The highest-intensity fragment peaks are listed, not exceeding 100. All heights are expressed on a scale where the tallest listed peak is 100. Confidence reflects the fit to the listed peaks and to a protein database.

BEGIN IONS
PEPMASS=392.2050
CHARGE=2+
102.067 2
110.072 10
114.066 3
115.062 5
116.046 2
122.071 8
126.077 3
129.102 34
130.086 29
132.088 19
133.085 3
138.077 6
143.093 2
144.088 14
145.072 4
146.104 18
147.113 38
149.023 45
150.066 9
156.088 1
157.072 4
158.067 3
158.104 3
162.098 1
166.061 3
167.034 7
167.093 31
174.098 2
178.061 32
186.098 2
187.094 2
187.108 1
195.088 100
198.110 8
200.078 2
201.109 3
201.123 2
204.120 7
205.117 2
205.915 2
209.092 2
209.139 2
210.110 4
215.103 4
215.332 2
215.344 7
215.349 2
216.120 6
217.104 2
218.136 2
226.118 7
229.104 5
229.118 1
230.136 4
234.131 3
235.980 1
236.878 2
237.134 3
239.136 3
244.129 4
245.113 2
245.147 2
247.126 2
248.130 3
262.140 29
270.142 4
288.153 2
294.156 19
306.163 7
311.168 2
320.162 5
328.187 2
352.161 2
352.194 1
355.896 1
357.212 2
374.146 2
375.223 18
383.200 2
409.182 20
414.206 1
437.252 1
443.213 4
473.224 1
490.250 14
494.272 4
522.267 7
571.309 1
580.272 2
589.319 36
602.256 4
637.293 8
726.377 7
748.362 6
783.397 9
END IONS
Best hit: GHVDIDK (99%)
Mods: none
Theoretical neutral mass: 782.3923 Da
Precursor mass error: +4.1 ppm
Intensity explained: 58%
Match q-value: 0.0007
Protein match: D-fructose 1,6-bisphosphatase class 2/sedoheptulose 1,7-bisphosphatase (slr2094, P73922)
Location: 143-149
Taxon: Synechocystis sp.
Precursor neutral mass: 782.395 Da
Residues the ladder does not order: none
Peaks accounted for: [(195.088, "b2"), (147.113, "y1"), (589.319, "y5"), (129.102, "y1-H2O"), (167.093, "a2"), (130.086, "y1-NH3"), (262.140, "y2"), (409.182, "b4"), (294.156, "b3"), (375.223, "y3"), (490.250, "y4"), (110.072, "immonium H"), (783.397, "precursor"), (637.293, "b6"), (726.377, "y6"), (522.267, "b5"), (215.103, "int(VD)"), (494.272, "a5"), (244.129, "y2-H2O"), (443.213, "int(VDID)"), (237.134, "int(HV)"), (383.200, "precursor-H2O++"), (352.161, "int(HVD)"), (357.212, "y3-H2O"), (201.123, "int(DI-CO)"), (209.139, "int(HV-CO)"), (245.113, "y2-NH3"), (328.187, "int(VDI)"), (229.118, "int(DI)"), (571.309, "y5-H2O"), (473.224, "y4-NH3"), (187.108, "int(VD-CO)")]

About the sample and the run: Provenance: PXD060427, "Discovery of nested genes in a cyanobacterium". The analysed material came from Synechocystis sp. PCC 6803. The sample: strain: PCC 6803 wild type; material: cells; genotype: wild type carrying rhamnose-inducible FLAG-tagged protein plasmid; medium: CD medium, high-density cultivation; time: 24 h after rhamnose induction; extract: anti-FLAG co-immunoprecipitation eluate. Protein digestion was performed with trypsin. Source instrument: Q Exactive HF. These are deconvoluted peaks, so an ion of higher charge, the precursor included, can appear at its 1+ m/z.